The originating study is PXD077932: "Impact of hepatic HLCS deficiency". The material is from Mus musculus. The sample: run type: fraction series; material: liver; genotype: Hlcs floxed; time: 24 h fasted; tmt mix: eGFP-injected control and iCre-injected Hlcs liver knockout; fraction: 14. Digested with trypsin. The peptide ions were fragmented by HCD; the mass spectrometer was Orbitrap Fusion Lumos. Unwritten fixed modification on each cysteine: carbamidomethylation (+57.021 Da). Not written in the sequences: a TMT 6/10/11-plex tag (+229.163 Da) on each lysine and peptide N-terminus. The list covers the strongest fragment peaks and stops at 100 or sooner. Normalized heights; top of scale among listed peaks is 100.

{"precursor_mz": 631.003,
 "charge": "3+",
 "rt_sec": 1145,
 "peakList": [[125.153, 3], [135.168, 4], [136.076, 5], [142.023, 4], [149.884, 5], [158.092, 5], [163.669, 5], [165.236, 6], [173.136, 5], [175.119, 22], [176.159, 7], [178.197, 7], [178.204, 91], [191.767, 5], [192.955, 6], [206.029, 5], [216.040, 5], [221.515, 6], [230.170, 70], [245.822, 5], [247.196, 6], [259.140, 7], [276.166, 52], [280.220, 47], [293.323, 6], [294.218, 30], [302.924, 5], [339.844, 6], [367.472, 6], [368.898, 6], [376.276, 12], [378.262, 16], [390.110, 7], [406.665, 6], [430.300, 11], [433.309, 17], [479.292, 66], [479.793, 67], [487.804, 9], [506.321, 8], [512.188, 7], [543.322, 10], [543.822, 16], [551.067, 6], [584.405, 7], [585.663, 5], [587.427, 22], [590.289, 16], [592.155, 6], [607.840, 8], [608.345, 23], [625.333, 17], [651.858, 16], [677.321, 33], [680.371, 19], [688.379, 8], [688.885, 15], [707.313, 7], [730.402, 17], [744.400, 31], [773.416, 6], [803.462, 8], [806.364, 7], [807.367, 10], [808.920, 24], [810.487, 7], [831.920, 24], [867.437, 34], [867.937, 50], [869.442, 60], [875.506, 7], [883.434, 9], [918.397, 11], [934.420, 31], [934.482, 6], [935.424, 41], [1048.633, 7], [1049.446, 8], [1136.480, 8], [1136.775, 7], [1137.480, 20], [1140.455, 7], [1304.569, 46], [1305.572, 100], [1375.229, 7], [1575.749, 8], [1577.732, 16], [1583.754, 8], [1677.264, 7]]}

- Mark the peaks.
  230.17 -> tag ion; 479.79 -> b_5++ iso1; 479.29 -> b_5++; 276.17 -> y_2; 1304.57 -> y_12; 677.32 -> y_6; 934.42 -> y_8; 294.22 -> b_1++; 587.43 -> b_1; 175.12 -> y_1; 378.26 -> b_3++; 590.29 -> y_5; 543.32 -> b_6++; 607.84 -> b_7++; 1136.48 -> y_10; 1049.45 -> y_9; 259.14 -> y_2-NH3; 806.36 -> y_7; 158.09 -> y_1-NH3

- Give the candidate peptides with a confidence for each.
  KPASDQESGQETR
Probability correct: 99%
Runners-up: n/a

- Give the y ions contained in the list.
  y1, y2, y5, y6, y7, y8, y9, y10 and y12.

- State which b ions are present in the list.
  b1, b3, b5, b6 and b7.